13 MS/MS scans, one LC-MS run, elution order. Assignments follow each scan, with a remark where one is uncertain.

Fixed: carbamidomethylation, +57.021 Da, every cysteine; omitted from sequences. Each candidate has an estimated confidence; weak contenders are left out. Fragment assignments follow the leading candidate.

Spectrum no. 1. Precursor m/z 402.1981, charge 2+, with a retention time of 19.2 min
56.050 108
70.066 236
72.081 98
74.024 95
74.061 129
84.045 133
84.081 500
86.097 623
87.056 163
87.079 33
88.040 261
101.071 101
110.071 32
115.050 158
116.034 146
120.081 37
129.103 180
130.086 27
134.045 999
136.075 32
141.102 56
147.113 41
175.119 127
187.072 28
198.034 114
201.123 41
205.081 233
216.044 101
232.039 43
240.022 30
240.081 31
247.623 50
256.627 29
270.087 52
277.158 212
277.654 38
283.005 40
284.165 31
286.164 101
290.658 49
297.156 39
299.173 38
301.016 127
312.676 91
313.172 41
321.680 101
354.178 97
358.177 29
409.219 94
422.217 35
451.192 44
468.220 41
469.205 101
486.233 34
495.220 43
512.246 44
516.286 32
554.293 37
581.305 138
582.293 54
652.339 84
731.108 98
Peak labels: -
Top hit: none found

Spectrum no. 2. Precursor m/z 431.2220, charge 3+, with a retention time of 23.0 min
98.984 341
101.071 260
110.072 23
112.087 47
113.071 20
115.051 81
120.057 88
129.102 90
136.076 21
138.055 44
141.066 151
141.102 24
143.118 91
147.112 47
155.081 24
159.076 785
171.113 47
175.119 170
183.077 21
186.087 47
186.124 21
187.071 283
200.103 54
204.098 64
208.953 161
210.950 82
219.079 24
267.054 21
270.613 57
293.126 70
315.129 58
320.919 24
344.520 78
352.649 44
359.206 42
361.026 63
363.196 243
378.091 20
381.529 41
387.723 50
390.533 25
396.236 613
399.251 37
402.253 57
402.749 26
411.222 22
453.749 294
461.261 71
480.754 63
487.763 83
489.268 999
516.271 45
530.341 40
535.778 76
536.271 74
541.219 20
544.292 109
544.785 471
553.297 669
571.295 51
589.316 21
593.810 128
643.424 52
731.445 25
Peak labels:
ion	m/z
y1	175.119
y5++	396.236
y6++	453.749
y7++	489.268
y8++	553.297
b2	187.071
b3	315.129
y3-NH3	461.261
y5-NH3++	387.723
y7-NH3++	480.754
y8-H2O++	544.292
y8-NH3++	544.785
a2	159.076
internal-AQ	200.103
imm Q	101.071
imm R-NH3	112.087
Top hit: DAQADAK[GG]FRR, 80%

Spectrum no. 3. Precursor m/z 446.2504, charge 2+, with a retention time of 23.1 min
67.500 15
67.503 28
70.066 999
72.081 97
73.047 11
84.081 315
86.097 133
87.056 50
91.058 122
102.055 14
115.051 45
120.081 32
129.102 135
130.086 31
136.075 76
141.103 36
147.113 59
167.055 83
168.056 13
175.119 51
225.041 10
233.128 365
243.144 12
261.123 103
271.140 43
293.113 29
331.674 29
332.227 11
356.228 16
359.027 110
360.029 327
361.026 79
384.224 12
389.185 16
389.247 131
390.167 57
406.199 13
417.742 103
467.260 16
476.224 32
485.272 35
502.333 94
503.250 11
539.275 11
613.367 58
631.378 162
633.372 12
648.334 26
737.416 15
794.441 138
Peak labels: -
Top hit: unidentified

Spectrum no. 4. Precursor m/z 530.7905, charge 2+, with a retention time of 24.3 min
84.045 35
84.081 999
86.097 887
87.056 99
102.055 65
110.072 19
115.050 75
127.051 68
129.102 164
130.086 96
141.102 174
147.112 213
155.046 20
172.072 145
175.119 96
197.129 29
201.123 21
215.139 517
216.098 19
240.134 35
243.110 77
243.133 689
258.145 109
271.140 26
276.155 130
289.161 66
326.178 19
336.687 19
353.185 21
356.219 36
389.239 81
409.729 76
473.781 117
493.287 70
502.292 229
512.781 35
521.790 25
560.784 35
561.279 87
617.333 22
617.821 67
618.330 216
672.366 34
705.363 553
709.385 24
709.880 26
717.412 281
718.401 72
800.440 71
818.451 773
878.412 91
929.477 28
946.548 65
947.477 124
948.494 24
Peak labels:
ion	m/z
y1	175.119
y2	289.161
y4	618.330
y5	705.363
y5++	353.185
y6	818.451
y6++	409.729
y7	947.477
b2	243.133
b3	356.219
y6-H2O	800.440
y7-H2O	929.477
a2	215.139
precursor-H2O++	521.790
internal-LS	201.123
imm E-H2O	84.045
imm L/I	86.097
imm N	87.056
imm E	102.055
Top hit: LELSSK[GG]NR, 90%

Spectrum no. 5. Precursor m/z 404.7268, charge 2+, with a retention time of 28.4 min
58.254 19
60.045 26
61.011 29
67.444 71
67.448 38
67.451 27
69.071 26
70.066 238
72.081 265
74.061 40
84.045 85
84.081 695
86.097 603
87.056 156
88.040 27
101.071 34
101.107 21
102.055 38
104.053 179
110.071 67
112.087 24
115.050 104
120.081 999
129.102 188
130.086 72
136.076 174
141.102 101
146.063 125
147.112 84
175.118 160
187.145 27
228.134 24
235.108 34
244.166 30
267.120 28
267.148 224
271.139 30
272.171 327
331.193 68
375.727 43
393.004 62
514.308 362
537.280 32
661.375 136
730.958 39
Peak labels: -
Top hit: no reliable match

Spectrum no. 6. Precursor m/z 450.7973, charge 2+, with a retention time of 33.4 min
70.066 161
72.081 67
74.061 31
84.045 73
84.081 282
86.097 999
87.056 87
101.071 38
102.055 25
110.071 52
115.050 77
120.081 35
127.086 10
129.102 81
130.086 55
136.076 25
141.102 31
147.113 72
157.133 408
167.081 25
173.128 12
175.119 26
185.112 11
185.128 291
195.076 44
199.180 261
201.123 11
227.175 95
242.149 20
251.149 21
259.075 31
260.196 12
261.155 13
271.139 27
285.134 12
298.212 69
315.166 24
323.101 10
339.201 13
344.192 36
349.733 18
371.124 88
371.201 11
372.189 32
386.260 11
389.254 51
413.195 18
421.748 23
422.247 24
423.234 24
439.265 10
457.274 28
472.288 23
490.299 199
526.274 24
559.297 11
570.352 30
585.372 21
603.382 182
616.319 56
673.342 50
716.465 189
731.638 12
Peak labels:
ion	m/z
y1	147.113
y2	389.254
y3	490.299
y4	603.382
y5	716.465
b2	185.128
b3	298.212
y1-H2O	129.102
y1-NH3	130.086
y3-H2O	472.288
y4-H2O	585.372
y5-H2O++	349.733
a2	157.133
internal-LL-CO	199.180
internal-LL	227.175
internal-TK[GG]	344.192
internal-LTK[GG]-H2O	439.265
internal-LTK[GG]	457.274
imm T	74.061
imm K-NH3	84.081
imm L/I	86.097
Top hit: ALLLTK[GG]K, 80%

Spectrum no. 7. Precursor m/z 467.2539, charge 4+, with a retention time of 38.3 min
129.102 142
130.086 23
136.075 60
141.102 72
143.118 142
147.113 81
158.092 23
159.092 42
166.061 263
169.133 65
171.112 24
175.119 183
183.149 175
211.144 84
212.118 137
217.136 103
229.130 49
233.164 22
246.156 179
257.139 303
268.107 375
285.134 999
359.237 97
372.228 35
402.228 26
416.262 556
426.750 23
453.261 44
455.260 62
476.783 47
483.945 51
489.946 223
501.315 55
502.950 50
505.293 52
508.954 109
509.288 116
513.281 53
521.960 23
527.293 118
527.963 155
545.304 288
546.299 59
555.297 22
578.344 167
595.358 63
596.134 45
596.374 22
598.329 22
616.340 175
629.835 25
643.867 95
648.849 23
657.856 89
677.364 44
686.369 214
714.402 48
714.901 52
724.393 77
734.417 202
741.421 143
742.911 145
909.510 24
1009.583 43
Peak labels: -
Top hit: no reliable match

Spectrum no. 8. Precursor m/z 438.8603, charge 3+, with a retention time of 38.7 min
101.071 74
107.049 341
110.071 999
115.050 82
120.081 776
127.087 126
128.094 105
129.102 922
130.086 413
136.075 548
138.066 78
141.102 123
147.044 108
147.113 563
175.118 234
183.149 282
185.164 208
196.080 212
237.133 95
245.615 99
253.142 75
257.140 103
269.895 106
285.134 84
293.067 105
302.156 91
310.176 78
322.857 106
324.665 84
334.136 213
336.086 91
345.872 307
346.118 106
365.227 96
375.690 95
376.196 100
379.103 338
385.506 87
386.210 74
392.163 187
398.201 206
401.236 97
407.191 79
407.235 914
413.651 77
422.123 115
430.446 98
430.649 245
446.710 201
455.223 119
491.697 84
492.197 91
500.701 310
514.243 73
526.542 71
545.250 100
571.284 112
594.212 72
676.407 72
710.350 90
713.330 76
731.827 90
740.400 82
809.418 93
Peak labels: -
Top hit: none found

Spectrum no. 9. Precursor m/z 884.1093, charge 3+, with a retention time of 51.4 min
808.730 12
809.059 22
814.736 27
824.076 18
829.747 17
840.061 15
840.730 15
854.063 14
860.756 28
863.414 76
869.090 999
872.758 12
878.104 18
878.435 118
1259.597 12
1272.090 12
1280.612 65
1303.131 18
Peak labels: -
Top hit: none found

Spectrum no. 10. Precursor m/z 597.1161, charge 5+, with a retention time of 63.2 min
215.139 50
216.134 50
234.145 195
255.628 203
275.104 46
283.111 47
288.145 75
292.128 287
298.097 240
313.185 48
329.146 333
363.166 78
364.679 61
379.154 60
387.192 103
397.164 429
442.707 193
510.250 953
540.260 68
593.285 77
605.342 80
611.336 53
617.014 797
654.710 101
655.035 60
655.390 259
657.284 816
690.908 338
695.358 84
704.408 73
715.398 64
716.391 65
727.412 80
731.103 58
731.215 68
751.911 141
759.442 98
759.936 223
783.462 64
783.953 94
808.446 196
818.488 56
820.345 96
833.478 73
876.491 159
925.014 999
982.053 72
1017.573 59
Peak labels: -
Top hit: no confident match

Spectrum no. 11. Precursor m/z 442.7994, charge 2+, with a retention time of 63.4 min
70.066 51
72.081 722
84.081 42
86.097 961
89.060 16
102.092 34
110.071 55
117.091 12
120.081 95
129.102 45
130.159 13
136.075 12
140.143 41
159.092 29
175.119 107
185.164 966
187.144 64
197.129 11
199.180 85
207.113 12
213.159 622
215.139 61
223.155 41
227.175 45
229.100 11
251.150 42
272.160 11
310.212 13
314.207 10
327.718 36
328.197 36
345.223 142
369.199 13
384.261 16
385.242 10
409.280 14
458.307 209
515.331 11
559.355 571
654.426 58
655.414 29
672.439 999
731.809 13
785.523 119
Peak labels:
ion	m/z
y1	175.119
y3	345.223
y4	458.307
y5	559.355
y6	672.439
y7	785.523
b2	213.159
y3-NH3	328.197
y6-H2O	654.426
y6-NH3	655.414
y6-H2O++	327.718
y7-H2O++	384.261
b4-H2O	409.280
a2	185.164
internal-LT-CO	187.144
internal-LT-H2O	197.129
internal-LL-CO	199.180
internal-LT	215.139
internal-LL	227.175
internal-TLG	272.160
internal-LTLG	385.242
imm V	72.081
imm L/I	86.097
Top hit: VLLTLGIR, 98%

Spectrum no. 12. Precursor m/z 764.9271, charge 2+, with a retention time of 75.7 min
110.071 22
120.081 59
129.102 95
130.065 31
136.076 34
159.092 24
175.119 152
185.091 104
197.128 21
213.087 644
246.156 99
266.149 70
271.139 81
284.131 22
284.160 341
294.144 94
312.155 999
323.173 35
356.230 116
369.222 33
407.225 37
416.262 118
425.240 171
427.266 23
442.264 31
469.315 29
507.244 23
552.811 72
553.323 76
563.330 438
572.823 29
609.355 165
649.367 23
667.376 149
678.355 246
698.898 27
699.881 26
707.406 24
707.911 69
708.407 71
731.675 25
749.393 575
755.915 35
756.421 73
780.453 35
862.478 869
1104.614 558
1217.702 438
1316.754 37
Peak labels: -
Top hit: unassigned

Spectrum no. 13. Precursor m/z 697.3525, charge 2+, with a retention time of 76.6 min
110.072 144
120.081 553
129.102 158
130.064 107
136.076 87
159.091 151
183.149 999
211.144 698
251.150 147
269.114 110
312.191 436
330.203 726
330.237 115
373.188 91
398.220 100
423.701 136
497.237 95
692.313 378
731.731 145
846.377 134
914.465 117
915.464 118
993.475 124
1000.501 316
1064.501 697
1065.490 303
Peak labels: -
Top hit: none found

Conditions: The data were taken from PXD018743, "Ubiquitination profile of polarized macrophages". Organism(s): Mus musculus. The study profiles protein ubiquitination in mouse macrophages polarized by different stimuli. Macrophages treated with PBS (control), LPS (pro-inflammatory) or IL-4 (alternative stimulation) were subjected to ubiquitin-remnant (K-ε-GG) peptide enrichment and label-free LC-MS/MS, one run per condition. The sample: material: macrophages; treatment: vehicle (PBS); extract: K-ε-GG ubiquitin remnant peptide enrichment. The digestion used trypsin. MS instrument: Q Exactive | fragmentation: HCD.